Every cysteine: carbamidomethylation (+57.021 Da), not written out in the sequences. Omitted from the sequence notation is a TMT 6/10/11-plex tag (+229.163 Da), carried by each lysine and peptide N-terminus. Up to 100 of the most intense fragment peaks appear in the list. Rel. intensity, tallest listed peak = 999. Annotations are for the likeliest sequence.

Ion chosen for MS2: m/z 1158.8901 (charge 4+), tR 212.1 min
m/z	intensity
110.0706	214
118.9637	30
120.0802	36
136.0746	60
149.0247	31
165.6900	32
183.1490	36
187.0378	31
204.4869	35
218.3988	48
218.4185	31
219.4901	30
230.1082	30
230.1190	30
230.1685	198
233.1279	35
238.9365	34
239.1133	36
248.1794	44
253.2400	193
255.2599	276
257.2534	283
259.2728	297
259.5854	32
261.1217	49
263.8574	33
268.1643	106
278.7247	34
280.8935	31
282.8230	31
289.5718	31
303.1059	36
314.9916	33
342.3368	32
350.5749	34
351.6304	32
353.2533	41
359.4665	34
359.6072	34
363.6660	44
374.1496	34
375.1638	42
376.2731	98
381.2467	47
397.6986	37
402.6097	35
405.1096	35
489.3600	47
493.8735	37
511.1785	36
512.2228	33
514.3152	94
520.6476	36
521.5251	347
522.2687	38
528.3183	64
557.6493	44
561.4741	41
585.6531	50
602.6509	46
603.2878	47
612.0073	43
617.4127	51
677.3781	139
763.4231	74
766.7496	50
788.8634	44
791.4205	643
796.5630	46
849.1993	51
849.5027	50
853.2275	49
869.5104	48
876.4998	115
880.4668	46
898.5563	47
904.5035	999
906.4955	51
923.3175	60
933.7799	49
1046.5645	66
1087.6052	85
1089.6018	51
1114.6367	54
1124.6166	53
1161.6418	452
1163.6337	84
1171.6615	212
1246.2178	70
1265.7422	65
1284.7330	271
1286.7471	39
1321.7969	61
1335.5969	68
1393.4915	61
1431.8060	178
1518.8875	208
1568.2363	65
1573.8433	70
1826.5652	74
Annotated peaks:
  376.27 y1+
  489.36 y2+
  617.41 y3+
  849.50 y5+
  1161.64 y8+
  1518.89 y9+
  1124.62 y15++
  514.32 b3+
  677.38 b4+
  791.42 b5+
  904.50 b6+
  1114.64 b8+
  1171.66 b9+
  1284.73 b10+
  1431.81 b11+
  763.42 a5+
  233.13 int(PY-CO)
  239.11 int(TH)
  261.12 int(PY)
  268.16 int(PIG)
  375.16 int(PYN)
  381.25 int(IPIG)
  512.22 int(HPYN)
  528.32 int(PIGIF)
  110.07 H immonium
  120.08 F immonium
  136.07 Y immonium
  230.17 cleaved tag
Top hit: GNIYNIPIGIFILDTHPYNPPICYVKPTNTMQIK, strong, 90%
Mods: only the fixed ones; Formula: C207[13C]12H342N47[15N]3O55S2; Precursor error: +1.2 ppm; Matched intensity: 51%; Bond coverage: 15 of 33; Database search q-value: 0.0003

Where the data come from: The sample was taken from Mytilus galloprovincialis. Digested with trypsin. Data were collected on LTQ Orbitrap Elite.